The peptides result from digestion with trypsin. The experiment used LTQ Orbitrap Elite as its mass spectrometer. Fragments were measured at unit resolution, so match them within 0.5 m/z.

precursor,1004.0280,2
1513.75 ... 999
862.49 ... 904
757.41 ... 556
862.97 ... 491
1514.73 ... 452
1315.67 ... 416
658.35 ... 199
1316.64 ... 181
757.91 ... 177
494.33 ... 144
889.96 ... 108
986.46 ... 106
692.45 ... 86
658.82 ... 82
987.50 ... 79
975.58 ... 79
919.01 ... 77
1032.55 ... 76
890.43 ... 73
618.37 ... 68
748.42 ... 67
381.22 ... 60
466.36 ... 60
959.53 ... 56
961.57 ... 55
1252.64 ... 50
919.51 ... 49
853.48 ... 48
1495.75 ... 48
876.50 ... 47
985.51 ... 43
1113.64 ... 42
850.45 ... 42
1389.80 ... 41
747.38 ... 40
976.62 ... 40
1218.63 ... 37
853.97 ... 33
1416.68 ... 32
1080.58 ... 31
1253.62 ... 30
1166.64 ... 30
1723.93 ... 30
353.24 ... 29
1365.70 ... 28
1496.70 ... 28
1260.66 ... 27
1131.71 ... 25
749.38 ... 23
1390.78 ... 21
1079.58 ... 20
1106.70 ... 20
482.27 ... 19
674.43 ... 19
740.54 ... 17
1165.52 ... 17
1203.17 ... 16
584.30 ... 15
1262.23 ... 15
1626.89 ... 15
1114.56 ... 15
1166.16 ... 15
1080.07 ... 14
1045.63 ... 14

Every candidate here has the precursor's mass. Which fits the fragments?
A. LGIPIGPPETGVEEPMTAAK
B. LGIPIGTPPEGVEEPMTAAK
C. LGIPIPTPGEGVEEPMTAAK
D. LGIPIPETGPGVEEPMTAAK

The answer is LGIPIPTPGEGVEEPMTAAK, option C. Compare the matched b and y ions: 17 for A, 17 for B, 21 for C and 17 for D.

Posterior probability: 99%
Identified fragments:
- a4+, 353.24
- b4+, 381.22
- a5+, 466.36
- b5+, 494.33
- y6+, 618.37
- y13++, 658.35
- b7-H2O+, 674.43
- b7+, 692.45
- y7+, 747.38
- y15-H2O++, 748.42
- y15++, 757.41
- y17-H2O++, 853.48
- y17++, 862.49
- y8+, 876.50
- y18++, 919.01
- b12-H2O+, 1113.64
- b12-H2O+ isotope, 1114.56
- b12+, 1131.71
- y12+, 1218.63
- b13+, 1260.66
- y13+, 1315.67
- y13+ isotope, 1316.64
- b14+, 1389.80
- b14+ isotope, 1390.78
- y14+, 1416.68
- y15-H2O+, 1495.75
- y15+, 1513.75
- y15+ isotope, 1514.73
- y17+, 1723.93